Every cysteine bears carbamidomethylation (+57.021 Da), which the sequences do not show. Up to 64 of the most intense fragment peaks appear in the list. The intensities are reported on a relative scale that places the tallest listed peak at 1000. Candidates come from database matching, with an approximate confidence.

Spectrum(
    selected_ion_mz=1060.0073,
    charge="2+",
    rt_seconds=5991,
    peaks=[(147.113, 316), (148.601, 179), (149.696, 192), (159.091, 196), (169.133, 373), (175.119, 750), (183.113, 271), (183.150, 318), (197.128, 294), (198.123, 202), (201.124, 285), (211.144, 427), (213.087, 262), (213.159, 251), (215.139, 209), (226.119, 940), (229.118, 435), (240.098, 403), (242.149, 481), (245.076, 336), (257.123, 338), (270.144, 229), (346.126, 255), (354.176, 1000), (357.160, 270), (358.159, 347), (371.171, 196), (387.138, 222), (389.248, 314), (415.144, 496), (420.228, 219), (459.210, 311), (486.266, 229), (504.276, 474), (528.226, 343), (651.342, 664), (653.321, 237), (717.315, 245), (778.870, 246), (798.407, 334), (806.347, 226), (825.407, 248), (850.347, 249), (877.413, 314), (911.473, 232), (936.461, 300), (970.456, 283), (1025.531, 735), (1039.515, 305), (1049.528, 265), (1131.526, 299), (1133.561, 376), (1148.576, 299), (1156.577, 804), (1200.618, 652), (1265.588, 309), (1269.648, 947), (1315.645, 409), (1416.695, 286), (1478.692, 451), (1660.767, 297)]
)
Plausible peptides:
1. LDETDEFLMNLFFDNKK, 0.99
Modifications: none; Explained intensity: 30%; Protein match: Interferon-induced helicase C domain-containing protein 1 (Ifih1, Q8R5F7); Precursor neutral mass: 2118.000 Da
Assignments: 147.113: y1; 389.248: y3; 504.276: y4; 651.342: y5; 798.407: y6; 1025.531: y8; 1156.577: y9; 1269.648: y10; 229.118: b2; 358.159: b3; 459.210: b4; 850.347: b7; 486.266: y4-H2O; 201.124: a2; 346.126: internal-DET

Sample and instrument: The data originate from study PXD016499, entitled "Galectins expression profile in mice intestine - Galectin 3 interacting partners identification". Organism(s): Mus musculus. Experimental condition: strain: C57BL/6; material: jejunum enterocytes. The digest was prepared with trypsin. Peptides were fragmented with HCD.